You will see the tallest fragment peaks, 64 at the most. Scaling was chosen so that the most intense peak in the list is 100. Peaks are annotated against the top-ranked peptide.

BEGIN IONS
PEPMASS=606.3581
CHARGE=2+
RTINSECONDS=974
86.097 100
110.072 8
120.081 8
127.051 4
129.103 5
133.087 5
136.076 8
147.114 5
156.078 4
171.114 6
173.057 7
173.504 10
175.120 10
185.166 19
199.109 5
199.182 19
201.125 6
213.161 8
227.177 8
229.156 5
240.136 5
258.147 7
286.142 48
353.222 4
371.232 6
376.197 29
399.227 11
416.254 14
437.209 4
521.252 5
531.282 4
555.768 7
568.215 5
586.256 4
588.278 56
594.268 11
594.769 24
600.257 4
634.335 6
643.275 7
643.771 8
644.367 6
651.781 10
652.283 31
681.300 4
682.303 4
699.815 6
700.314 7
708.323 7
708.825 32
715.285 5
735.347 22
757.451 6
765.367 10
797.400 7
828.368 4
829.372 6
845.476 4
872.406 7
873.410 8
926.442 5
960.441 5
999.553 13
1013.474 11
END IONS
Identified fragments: immonium L/I (86.097), y1-H2O (129.103), y1 (147.114), a2 (185.166), y2-NH3 (201.125), b2 (213.161), y4-NH3 (399.227), y4 (416.254), y5 (531.282), y6 (644.367), y7 (757.451), y10 (999.553)
Best hit: IVGNALIDPTAK
P(correct): 90%
Not ruled out: nothing close
Molecular formula: C54H94N14O17 | Bond coverage: 6 of 11 | Species: Saccharomyces cerevisiae | Neutral mass: 1210.702 Da | Specificity: one end was not made by the enzyme

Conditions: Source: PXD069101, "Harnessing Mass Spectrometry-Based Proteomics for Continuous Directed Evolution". Sample species: Saccharomyces cerevisiae. The sample: method: nano C18 LC, Orbitrap Fusion DDA, label-free. Enzyme: trypsin. Precursors were fragmented using HCD.